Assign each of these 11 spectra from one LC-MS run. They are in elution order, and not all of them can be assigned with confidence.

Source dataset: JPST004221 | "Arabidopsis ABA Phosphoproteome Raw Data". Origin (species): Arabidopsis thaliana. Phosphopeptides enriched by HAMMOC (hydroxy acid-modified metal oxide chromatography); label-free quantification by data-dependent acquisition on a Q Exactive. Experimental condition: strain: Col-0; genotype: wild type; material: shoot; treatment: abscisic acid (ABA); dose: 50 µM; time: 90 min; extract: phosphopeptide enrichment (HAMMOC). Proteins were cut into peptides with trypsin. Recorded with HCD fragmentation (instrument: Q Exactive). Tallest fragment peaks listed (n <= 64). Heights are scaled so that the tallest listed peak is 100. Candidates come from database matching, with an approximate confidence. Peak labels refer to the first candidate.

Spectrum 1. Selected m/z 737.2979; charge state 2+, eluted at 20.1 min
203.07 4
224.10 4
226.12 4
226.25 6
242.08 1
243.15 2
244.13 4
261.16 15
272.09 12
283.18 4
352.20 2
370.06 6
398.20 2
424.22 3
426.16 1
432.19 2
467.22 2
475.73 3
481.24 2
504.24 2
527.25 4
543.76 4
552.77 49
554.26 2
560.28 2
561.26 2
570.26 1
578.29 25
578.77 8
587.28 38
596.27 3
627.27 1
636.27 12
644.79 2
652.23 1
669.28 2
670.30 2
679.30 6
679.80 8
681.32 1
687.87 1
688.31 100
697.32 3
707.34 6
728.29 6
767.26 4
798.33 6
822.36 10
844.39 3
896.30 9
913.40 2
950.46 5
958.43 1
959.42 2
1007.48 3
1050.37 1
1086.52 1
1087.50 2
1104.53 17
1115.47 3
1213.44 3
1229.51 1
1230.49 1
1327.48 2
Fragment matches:
precursor-98^2: 688.31
y10^2: 552.77
y11-98^2: 587.28
y5: 578.29
y10: 1104.53
y2: 261.16
y11^2: 636.27
b3-98: 272.09
y7: 822.36
b8: 896.30
precursor-18^2: 728.29
y6: 707.34
b8-98: 798.33
b3: 370.06
y8: 950.46
b7: 767.26
b2: 203.07
y2-17: 244.13
y10-18^2: 543.76
internal PGK: 283.18
internal PGKDE: 527.25
b11: 1213.44
b11-98: 1115.47
y9: 1007.48
y8^2: 475.73
y3: 424.22
b12: 1327.48
b7-98: 669.28
y12-98^2: 644.79
internal PGKD: 398.20
y5-17: 561.26
y2-18: 243.15
y4: 481.24
b6-98: 554.26
y9^2: 504.24
internal PGYN: 432.19
y8-17^2: 467.22
y10-17: 1087.50
b6: 652.23
b12-98: 1229.51
y10-18: 1086.52
y11-18^2: 627.27
b10: 1050.37
b5-98: 426.16
Best hit: SDS[Phospho]PGKDEPGYNK
Confidence: almost certain
Next best: none close
Modifications: phosphorylation on S3
Theoretical neutral mass: 1472.5821 Da

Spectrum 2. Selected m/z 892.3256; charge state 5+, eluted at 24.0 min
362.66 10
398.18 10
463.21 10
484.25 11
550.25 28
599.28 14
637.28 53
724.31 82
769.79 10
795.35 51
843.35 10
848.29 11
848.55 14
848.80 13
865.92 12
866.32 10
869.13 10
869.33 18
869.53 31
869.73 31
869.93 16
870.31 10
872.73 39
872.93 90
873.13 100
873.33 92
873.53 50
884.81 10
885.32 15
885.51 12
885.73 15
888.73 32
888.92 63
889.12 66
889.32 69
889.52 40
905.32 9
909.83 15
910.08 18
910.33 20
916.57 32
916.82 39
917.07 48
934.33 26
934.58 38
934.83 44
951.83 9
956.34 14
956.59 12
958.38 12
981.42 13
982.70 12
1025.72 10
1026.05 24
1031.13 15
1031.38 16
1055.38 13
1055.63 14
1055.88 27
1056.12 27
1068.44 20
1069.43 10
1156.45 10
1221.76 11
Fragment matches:
precursor-98^5 M+2: 873.13
precursor-98^5 M+3: 873.33
precursor-98^5 M+1: 872.93
y7: 724.31
precursor-17^5 M+2: 889.32
precursor-17^5 M+1: 889.12
precursor-17^5: 888.92
y6: 637.28
y8: 795.35
precursor-17^5 M+3: 889.52
precursor-98^5: 872.73
precursor-18^5: 888.73
y5: 550.25
y27^3 M+1: 1026.05
y11: 1068.44
b5: 599.28
y10: 981.42
b8: 958.38
y26^3: 982.70
b30^3: 1221.76
b4: 484.25
y27^3: 1025.72
y7^2: 362.66
y8^2: 398.18
b7: 843.35
b10-98: 1156.45
y4: 463.21
Best hit: [Gln->pyro-Glu]-QKPFDEDDS[Phospho]EEEDDNNHHC[Carbamidomethyl]DHNHEHSESGEASSSNDSK
Confidence: more likely than not
Next best: [Gln->pyro-Glu]-QKPFDEDDSEEEDDNNHHC[Carbamidomethyl]DHNHEHS[Phospho]ESGEASSSNDSK, less likely
Protein: Protein phosphatase 1 regulatory subunit INH3 (INH3, Q8S8F7)
Protein's organism: Arabidopsis thaliana

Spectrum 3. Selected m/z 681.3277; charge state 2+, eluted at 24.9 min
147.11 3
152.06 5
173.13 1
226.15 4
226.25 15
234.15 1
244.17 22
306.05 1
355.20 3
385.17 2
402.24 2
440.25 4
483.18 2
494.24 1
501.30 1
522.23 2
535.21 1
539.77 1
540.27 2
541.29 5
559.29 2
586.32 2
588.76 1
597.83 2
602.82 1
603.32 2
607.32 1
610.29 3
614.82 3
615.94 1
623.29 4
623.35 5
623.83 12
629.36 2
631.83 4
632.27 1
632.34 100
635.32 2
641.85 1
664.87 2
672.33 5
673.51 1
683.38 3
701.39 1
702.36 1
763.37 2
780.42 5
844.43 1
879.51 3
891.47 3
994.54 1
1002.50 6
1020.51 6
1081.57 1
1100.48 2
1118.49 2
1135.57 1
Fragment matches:
precursor-98^2: 632.34
y2: 244.17
b9-98: 1020.51
y9^2: 541.29
precursor-18^2: 672.33
y7^2: 440.25
y2-18: 226.15
y1: 147.11
y3-18: 355.20
y7: 879.51
b8-98: 891.47
b9-18: 1100.48
y10^2: 597.83
b4-98: 385.17
b6-98: 635.32
b10-98^2: 559.29
y5: 629.36
b7-98: 763.37
b5-98: 522.23
b9: 1118.49
y4: 501.30
y8: 994.54
internal DHIQ: 494.24
y9: 1081.57
Best hit: S[Phospho]LSDHIQKEPK
Confidence: almost certain
Next best: none close
Modifications: phosphorylation on S1
Theoretical neutral mass: 1360.6388 Da

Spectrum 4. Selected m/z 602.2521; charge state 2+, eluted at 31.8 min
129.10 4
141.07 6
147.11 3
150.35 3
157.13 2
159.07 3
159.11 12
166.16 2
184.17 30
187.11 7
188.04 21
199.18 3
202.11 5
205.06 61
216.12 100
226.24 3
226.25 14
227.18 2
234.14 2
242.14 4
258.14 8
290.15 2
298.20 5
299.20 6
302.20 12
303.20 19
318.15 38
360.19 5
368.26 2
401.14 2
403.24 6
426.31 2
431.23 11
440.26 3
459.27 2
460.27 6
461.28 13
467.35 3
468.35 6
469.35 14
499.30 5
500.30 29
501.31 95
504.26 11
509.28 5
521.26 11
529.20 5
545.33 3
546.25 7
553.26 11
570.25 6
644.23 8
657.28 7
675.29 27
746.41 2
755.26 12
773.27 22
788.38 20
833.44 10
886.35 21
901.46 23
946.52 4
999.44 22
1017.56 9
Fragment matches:
b2: 205.06
b3: 318.15
y9-98: 901.46
y9: 999.44
y7: 773.27
y8: 886.35
y8-98: 788.38
y7-18: 755.26
b4: 431.23
precursor-98^2: 553.26
y6: 644.23
y6-98: 546.25
precursor-64^2: 570.25
a4: 403.24
b2-64: 141.07
y5: 529.20
y4-98: 360.19
y1-18: 129.10
y1: 147.11
a3: 290.15
y2: 234.14
y3: 401.14
Best hit: GM[Oxidation]LIEDAGS[Phospho]SK
Confidence: highly likely
Next best: GM[Oxidation]LIEDAGSS[Phospho]K, less likely
Modifications: oxidation on M2 and phosphorylation on S9
Theoretical neutral mass: 1202.4890 Da
Protein: Protein NLP7 (NLP7, Q84TH9)
Protein's organism: Arabidopsis thaliana

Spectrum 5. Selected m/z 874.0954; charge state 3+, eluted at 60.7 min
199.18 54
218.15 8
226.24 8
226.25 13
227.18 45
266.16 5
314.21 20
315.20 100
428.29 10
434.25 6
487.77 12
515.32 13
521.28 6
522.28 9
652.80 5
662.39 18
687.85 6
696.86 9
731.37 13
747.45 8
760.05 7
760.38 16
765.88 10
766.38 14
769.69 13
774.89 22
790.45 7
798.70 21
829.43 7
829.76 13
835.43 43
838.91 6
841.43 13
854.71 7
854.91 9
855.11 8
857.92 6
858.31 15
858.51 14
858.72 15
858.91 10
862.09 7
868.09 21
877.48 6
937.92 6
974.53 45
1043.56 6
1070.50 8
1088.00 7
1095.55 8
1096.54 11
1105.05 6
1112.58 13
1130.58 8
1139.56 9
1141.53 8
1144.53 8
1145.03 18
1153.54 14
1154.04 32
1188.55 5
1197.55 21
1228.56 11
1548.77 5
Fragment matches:
y3: 315.20
a2: 199.18
y9: 974.53
b2: 227.18
y22^2: 1154.04
b16-98^2: 774.89
y23^3: 798.70
y23^2: 1197.55
precursor-18^3: 868.09
b3: 314.21
b22-17^2: 1145.03
y6: 662.39
b22^2: 1153.54
precursor-98^3: 841.43
b15-18^2: 731.37
y5: 515.32
y22^3: 769.69
y9^2: 487.77
y11: 1228.56
y4: 428.29
b14^2: 696.86
b10-17^2: 522.28
b22-18^2: 1144.53
b7: 747.45
y2: 218.15
y10: 1141.53
b11-17: 1130.58
b21-18^2: 1088.00
y7: 790.45
y8: 877.48
b14-18^2: 687.85
internal PAHK: 434.25
y22-98^2: 1105.05
b10-17: 1043.56
internal HK: 266.16
y23-18^2: 1188.55
b16-98: 1548.77
Best hit: ILSPAHKPESSSGTSS[Phospho]PSQFSLPAK
Confidence: highly likely
Next best: ILSPAHKPESSSGTS[Phospho]SPSQFSLPAK, less likely
Modifications: phosphorylation on S16
Theoretical neutral mass: 2619.2582 Da

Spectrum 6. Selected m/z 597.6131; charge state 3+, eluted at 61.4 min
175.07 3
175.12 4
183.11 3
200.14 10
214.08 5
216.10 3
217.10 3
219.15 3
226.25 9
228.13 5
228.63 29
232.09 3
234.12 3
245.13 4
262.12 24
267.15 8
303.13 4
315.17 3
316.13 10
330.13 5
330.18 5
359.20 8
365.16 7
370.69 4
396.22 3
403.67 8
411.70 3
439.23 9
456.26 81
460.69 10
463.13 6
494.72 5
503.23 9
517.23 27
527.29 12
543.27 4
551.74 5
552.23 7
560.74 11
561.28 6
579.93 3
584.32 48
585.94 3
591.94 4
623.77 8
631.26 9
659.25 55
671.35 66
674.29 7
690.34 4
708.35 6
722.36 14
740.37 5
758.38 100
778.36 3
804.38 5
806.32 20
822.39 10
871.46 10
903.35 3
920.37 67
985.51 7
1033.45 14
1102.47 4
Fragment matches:
y8: 758.38
y4: 456.26
b8: 920.37
y7: 671.35
b6: 659.25
y6: 584.32
y4^2: 228.63
b9^2: 517.23
internal FN: 262.12
b7: 806.32
b9: 1033.45
y5: 527.29
b10^2: 560.74
b8^2: 460.69
internal NI-28: 200.14
b8-98: 822.39
y9: 871.46
y4-17: 439.23
a6: 631.26
b12-18^2: 623.77
y3: 359.20
b7^2: 403.67
b4-98: 365.16
b10-17^2: 552.23
y10: 985.51
b4: 463.13
b7-98: 708.35
b6-98: 561.28
internal SSG-18: 214.08
y8-18: 740.37
b10-18^2: 551.74
internal NI: 228.13
b6^2: 330.13
precursor-17^3: 591.94
internal SSGA: 303.13
b10-18: 1102.47
y1: 175.12
y8-18^2: 370.69
internal SSG: 232.09
b8-98^2: 411.70
internal FN-28: 234.12
internal SS: 175.07
internal SGA: 216.10
internal NIS: 315.17
b8-17: 903.35
Best hit: HGTS[Phospho]PVFNISSGAPPSR
Confidence: highly likely
Next best: HGT[Phospho]SPVFNISSGAPPSR, less likely
Modifications: phosphorylation on S4
Theoretical neutral mass: 1789.8149 Da

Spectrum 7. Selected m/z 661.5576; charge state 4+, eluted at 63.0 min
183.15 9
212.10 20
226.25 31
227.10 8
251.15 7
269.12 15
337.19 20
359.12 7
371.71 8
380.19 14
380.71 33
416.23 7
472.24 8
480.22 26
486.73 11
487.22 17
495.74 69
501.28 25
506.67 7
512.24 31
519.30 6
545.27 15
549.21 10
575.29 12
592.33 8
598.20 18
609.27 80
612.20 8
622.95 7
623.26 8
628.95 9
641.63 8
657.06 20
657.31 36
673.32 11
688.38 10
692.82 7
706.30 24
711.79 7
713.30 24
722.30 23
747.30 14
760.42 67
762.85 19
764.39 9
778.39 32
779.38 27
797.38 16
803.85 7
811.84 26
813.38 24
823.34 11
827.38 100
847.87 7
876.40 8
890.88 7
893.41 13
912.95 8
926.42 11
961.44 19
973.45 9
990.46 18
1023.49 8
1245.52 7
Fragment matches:
b15^2: 827.38
y5: 609.27
y9^2: 495.74
precursor-17^4: 657.31
b15-98^2: 778.39
y7: 779.38
y4: 480.22
b13-18^2: 713.30
b13^2: 722.30
internal PN: 212.10
precursor-18^4: 657.06
b18^2: 961.44
y9: 990.46
y9-17^2: 487.22
y5-64: 545.27
internal PNG: 269.12
b3: 380.19
y8: 893.41
y9-18^2: 486.73
b8-98: 823.34
y19^3: 673.32
y9-17: 973.45
y8-17: 876.40
b11^2: 623.26
y4-64: 416.23
b11: 1245.52
Best hit: IEHMDAGS[Phospho]PARPTPIPNGIEAM[Oxidation]SR
Confidence: highly likely
Next best: none close
Modifications: phosphorylation on S8 and oxidation on M22
Theoretical neutral mass: 2642.1982 Da

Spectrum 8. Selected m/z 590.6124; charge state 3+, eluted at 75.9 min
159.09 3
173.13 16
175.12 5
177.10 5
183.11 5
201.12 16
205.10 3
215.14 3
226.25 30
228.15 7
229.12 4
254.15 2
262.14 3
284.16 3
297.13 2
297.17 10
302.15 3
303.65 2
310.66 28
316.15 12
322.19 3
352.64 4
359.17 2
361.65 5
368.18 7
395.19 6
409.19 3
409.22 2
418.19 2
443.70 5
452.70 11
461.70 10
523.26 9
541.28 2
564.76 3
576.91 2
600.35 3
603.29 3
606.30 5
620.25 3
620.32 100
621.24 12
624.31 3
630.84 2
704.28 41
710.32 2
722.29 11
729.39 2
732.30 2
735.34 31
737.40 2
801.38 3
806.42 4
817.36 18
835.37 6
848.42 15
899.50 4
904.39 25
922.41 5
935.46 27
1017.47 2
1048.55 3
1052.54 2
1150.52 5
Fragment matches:
y5: 620.32
b6-18: 704.28
y6: 735.34
y5^2: 310.66
y8: 935.46
b8-18: 904.39
b7-18: 817.36
internal IS-28: 173.13
internal IS: 201.12
y7: 848.42
internal SLD: 316.15
b5: 621.24
b6: 722.29
b8-18^2: 452.70
b8^2: 461.70
b3-98: 297.17
y4: 523.26
y6^2: 368.18
b2: 228.15
b7: 835.37
y1: 175.12
b10: 1150.52
b6^2: 361.65
b8: 922.41
internal IS-18: 183.11
b6-18^2: 352.64
internal LD: 229.12
b6-98: 624.31
y5-17^2: 302.15
b7-18^2: 409.19
internal TI: 215.14
y5-17: 603.29
y2: 322.19
y9: 1048.55
y4^2: 262.14
b9-18: 1017.47
b7-98: 737.40
y3: 409.22
b7^2: 418.19
b10-98: 1052.54
y6-18^2: 359.17
Best hit: RAS[Phospho]PETISLDPNSFR
Confidence: almost certain
Next best: none close
Modifications: phosphorylation on S3
Theoretical neutral mass: 1768.8145 Da

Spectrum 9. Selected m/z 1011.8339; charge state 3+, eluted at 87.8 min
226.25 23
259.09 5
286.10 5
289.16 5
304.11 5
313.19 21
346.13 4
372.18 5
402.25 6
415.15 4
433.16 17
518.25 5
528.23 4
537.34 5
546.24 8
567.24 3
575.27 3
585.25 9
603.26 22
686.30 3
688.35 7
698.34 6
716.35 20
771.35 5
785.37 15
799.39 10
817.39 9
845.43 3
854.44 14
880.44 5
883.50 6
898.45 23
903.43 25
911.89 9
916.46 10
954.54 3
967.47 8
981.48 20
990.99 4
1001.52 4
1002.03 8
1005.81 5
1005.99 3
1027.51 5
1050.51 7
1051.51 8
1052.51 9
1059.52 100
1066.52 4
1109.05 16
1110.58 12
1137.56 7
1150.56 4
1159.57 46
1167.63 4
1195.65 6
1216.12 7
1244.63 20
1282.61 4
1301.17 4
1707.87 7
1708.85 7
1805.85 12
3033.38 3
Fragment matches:
y19^2: 1059.52
y21^2: 1159.57
y16^2: 903.43
b9-18: 898.45
b6: 603.26
internal PSK: 313.19
y23^2: 1244.63
y8: 981.48
b7: 716.35
b4: 433.16
y20^2: 1109.05
y16-98^2: 854.44
y21-98^2: 1110.58
y16: 1805.85
b9: 916.46
b8-18: 799.39
y9: 1052.51
b6-18: 585.25
b8: 817.39
b5: 546.24
y17^2: 967.47
a7: 688.35
y19-18^2: 1050.51
y22^2: 1216.12
y16-98: 1707.87
y23-98^2: 1195.65
b7-18: 698.34
y3: 402.25
y8-98: 883.50
y2: 289.16
b3: 304.11
y9-17^2: 518.25
b3-18: 286.10
internal EE: 259.09
internal EEL: 372.18
b5-18: 528.23
b21-18^2: 1066.52
y24^2: 1301.17
y21-18^2: 1150.56
y11: 1282.61
internal SEE: 346.13
b4-18: 415.15
a6: 575.27
y9-98: 954.54
Best hit: SSEELGITVPSKPPQNSTEAPLTS[Phospho]TLNR
Confidence: about even
Next best: SSEELGITVPSKPPQNSTEAPLT[Phospho]STLNR, less likely; SSEELGITVPSKPPQNSTEAPLTST[Phospho]LNR, less likely

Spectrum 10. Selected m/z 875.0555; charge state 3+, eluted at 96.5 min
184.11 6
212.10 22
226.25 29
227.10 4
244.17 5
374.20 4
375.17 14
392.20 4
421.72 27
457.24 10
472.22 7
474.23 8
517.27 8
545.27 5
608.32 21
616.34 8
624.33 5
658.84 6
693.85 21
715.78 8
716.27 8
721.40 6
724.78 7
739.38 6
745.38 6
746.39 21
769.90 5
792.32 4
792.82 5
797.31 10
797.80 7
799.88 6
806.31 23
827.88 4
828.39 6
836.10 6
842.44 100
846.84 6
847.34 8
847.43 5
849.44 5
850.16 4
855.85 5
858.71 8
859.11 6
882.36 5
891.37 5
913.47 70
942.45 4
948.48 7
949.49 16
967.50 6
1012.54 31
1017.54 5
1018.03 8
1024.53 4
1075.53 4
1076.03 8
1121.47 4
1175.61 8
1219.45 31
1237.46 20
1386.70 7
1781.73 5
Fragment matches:
y7: 842.44
y8: 913.47
b11-18: 1219.45
y9: 1012.54
y7^2: 421.72
b14^2: 806.31
internal PN: 212.10
y12^2: 693.85
b11: 1237.46
internal PNY: 375.17
y8^2: 457.24
b14-18^2: 797.31
y10: 1175.61
b15-17^2: 847.34
y5: 616.34
b13-17^2: 716.27
y4: 517.27
internal PNYV: 474.23
b13-18^2: 715.78
y12: 1386.70
b14-17^2: 797.80
b13^2: 724.78
b15-18^2: 846.84
y6: 745.38
internal PN-28: 184.11
b16^2: 891.37
internal PNYVA: 545.27
b16: 1781.73
b16-18^2: 882.36
b15^2: 855.85
internal PE: 227.10
Best hit: DDGLLHTS[Phospho]C[Carbamidomethyl]GTPNYVAPEVLNDR
Confidence: about even
Next best: DDGLLHT[Phospho]SC[Carbamidomethyl]GTPNYVAPEVLNDR, less likely

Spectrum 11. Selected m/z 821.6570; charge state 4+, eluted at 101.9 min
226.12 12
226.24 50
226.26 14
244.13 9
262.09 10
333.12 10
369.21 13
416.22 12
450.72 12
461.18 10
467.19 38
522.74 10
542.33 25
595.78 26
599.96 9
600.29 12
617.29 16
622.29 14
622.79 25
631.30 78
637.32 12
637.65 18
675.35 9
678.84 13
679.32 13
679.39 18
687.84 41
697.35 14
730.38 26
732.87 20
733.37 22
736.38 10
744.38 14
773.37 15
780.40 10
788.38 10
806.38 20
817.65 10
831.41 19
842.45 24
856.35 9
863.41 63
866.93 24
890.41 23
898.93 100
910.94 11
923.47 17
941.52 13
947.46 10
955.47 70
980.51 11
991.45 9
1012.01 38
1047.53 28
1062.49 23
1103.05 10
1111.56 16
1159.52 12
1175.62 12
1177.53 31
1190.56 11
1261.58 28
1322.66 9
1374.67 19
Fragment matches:
y17^2: 898.93
b12^2: 631.30
y18^2: 955.47
y16^2: 863.41
b13^2: 687.84
y19^2: 1012.01
b12: 1261.58
y20^2: 1047.53
b7: 730.38
b11^2: 595.78
b12-17^2: 622.79
y6: 542.33
y8: 842.45
y17-64^2: 866.93
b10: 1062.49
b8: 890.41
y14^2 M+1: 733.37
y15^2: 806.38
y14^2: 732.87
b13: 1374.67
y16-64^2: 831.41
y7: 679.39
y18^3 M+1: 637.65
y18-64^2: 923.47
y21^2: 1111.56
b6: 617.29
y13^2: 697.35
b12-18^2: 622.29
b14^2: 744.38
b13-18^2: 678.84
b13-17^2: 679.32
y9: 941.52
y18^3: 637.32
b4: 416.22
y11: 1175.62
b2-18: 226.12
b11: 1190.56
b10-18^2: 522.74
internal C[Carbamidomethyl]TA: 333.12
internal C[Carbamidomethyl]TAQ: 461.18
internal C[Carbamidomethyl]T: 262.09
y21-17^2: 1103.05
y12: 1322.66
b2: 244.13
b9: 991.45
Best hit: DKATSNIC[Carbamidomethyl]TAQALLANM[Oxidation]AAM[Oxidation]YAVYHGPAGLK
Confidence: almost certain
Next best: none close
Modifications: carbamidomethylation on C8, oxidation on M17 and oxidation on M20
Theoretical neutral mass: 3282.5835 Da